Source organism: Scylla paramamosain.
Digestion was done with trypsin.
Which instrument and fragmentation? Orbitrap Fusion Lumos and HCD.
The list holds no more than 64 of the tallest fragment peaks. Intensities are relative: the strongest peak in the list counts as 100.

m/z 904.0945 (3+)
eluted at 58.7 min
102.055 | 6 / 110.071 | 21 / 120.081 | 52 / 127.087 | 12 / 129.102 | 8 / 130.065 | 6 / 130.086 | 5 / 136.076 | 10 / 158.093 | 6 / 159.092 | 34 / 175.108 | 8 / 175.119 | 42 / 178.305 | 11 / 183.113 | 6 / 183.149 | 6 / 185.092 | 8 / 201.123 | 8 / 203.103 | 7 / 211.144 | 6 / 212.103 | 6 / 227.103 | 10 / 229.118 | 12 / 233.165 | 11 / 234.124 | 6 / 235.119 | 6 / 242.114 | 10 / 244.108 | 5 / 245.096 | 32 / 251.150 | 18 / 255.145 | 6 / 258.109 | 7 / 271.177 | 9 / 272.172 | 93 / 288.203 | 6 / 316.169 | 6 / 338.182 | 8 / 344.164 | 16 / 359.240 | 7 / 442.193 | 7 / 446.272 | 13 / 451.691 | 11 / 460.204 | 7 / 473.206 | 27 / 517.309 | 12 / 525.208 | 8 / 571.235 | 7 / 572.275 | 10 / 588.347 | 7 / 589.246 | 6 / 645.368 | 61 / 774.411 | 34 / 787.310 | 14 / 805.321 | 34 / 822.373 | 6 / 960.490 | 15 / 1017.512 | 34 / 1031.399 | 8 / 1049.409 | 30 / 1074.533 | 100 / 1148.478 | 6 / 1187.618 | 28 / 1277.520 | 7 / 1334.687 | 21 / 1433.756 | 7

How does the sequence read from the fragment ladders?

The 3+ precursor at m/z 904.0945 corresponds to a neutral mass of 2709.262 Da.

y ions: C-terminus first, starting mass water plus a proton (19.018):
y1 175.119: +156.101 = R
y2 288.203: +113.084 = L/I
y3 359.240: +71.037 = A
y4 446.272: +87.032 = S
y5 517.309: +71.037 = A
y6 588.347: +71.038 = A
y7 645.368: +57.021 = G
y8 774.411: +129.043 = E
y9 960.490: +186.079 = W
y10 1017.512: +57.022 = G
y11 1074.533: +57.021 = G
y12 1187.618: +113.085 = L/I
y13 1334.687: +147.069 = F
y14 1433.756: +99.069 = V
The whole peptide (MH+) lies 1276.51 above the last y ion, matching a gap (residues unknown)

Take a proton (1.007) as the start and read the b series from the N-terminus:
b2 203.103: +202.096 = a mass that would fit A + M, or C + V, or T + T
b 460.204: +257.101 = a mass that would fit A + W, or E + Q
b 589.246: +129.042 = E
b 805.321: +216.075 = a mass that would fit C + L/I, or D + T, or E + S
b 1049.409: +244.088 = a mass that would fit D + E, or M(+15.99) + P
b 1148.478: +99.069 = V
b 1277.520: +129.042 = E

From these steps alone: [202.096 Da][257.101 Da]E[216.075 Da][244.088 Da]VEVFLGGWEGAASALR. Each L may be isoleucine.

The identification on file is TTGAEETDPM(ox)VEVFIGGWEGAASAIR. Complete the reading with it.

TT weighs 202.095, for the gap of 202.096.
GAE weighs 257.101, for the gap of 257.101.
TD weighs 216.075, for the gap of 216.075.
PM(ox) weighs 244.088, for the gap of 244.088.
The peptide's calculated mass is 2709.259 Da.

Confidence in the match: firm, 99%
Peak annotations: 175.12: y1; 288.20: y2; 359.24: y3; 446.27: y4; 517.31: y5; 588.35: y6; 645.37: y7; 774.41: y8; 960.49: y9; 1017.51: y10; 1074.53: y11; 1187.62: y12; 1334.69: y13; 1433.76: y14; 203.10: b2; 460.20: b5; 589.25: b6; 805.32: b8; 1049.41: b10; 1148.48: b11; 1277.52: b12; 158.09: y1-17; 271.18: y2-17; 185.09: b2-18; 242.11: b3-18; 442.19: b5-18; 571.24: b6-18; 787.31: b8-18; 1031.40: b10-18; 175.11: a2; 201.12: VE-28 internal; 229.12: VE internal; 244.11: GW internal; 245.10: PM(ox) internal; 258.11: GAE internal; 344.16: PM(ox)V internal; 473.21: PM(ox)VE internal; 572.28: PM(ox)VEV internal; 102.06: Imm-E; 120.08: Imm-F; 159.09: Imm-W